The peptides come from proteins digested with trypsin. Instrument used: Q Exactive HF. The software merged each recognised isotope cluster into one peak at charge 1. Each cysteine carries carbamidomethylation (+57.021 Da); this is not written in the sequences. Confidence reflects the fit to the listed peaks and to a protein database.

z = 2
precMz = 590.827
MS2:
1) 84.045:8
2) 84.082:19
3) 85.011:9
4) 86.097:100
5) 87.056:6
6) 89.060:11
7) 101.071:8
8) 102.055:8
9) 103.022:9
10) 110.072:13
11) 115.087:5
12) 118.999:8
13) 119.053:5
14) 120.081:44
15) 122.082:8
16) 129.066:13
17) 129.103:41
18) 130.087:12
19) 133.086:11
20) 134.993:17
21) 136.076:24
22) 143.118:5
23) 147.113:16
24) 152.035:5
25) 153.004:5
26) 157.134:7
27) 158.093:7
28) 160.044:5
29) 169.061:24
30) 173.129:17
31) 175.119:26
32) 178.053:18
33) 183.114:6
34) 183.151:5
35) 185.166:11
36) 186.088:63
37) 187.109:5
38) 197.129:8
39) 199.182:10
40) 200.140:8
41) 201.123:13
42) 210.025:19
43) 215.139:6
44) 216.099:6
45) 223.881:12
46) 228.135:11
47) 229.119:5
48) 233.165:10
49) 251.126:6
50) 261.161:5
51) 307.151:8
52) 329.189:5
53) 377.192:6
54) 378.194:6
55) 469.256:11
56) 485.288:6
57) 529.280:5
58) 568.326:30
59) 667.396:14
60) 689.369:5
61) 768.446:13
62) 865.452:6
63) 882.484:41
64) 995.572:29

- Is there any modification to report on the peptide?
  No modifications to list.

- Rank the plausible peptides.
  GQLNTVVFFR, 99%

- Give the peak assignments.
  84.045  immonium Q-NH3
86.097  immonium L/I
87.056  immonium N
101.071  immonium Q
120.081  immonium F
158.093  a2
169.061  b2-NH3
173.129  TV-CO internal
175.119  y1
183.114  TV-H2O internal
186.088  b2
200.140  LN-CO internal
201.123  TV internal
216.099  NT internal
228.135  LN internal
469.256  y3
568.326  y4
667.396  y5
768.446  y6
865.452  y7-NH3
882.484  y7
995.572  y8

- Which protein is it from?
  ARF guanine-nucleotide exchange factor 2 (GEA2, P39993, Saccharomyces cerevisiae), residues 918 to 927.

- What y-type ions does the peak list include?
  y1, y3, y4, y5, y6, y7 and y8.

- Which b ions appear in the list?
  b2.

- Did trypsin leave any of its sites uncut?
  No missed cleavages.